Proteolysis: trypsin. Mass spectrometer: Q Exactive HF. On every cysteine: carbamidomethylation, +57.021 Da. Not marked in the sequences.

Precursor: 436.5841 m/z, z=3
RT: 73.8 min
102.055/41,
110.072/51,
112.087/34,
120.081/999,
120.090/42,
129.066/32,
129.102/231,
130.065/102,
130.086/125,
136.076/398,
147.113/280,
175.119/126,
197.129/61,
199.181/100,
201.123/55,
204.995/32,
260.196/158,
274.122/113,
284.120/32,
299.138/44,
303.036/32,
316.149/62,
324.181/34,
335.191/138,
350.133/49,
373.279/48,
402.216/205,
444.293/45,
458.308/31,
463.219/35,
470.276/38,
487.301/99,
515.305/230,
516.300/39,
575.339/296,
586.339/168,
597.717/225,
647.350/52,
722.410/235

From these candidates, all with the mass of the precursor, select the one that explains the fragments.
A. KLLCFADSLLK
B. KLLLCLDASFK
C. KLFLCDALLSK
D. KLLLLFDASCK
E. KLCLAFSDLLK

E (KLCLAFSDLLK). Number of matched b and y ions: 5 for A, 1 for B, 1 for C, 1 for D and 8 for E.

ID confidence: almost certain
Assigned peaks: 120.08 -> imm. F, 129.10 -> y1-H2O, 130.09 -> y1-NH3, 147.11 -> y1, 260.20 -> y2, 274.12 -> LC internal, 316.15 -> SDL internal, 350.13 -> FSD internal, 373.28 -> y3, 402.22 -> b3, 463.22 -> FSDL internal, 515.31 -> b4, 575.34 -> y5, 586.34 -> b5, 722.41 -> y6